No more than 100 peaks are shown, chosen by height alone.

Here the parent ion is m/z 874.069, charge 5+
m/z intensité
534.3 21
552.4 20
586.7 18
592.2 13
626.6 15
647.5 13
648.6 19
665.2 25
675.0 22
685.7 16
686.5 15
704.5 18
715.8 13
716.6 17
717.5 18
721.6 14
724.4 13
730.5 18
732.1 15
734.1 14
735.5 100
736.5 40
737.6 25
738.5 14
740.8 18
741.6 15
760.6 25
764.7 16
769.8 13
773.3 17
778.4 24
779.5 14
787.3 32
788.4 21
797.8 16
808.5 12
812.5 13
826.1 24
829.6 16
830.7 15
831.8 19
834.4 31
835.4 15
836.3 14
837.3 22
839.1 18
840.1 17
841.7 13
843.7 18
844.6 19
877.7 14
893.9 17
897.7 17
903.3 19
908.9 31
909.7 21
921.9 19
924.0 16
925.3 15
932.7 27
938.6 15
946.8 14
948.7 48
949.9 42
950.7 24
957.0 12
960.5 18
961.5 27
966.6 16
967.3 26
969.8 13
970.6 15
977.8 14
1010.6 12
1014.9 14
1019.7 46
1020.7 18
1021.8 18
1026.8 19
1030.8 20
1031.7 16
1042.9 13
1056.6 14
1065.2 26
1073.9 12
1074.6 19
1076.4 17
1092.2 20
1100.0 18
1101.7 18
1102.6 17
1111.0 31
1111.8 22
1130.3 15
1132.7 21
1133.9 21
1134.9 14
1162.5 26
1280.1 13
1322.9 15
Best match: unidentified
Precursor neutral mass: 4365.309 Da

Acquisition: Derived from Ovis aries. The sample: strain: Ile-de-France; material: granulosa cells from preovulatory follicles; fraction: gel band 1. Digestion: trypsin. MS instrument: LTQ Orbitrap Velos. MS2 resolution: low (0.5 m/z tolerance).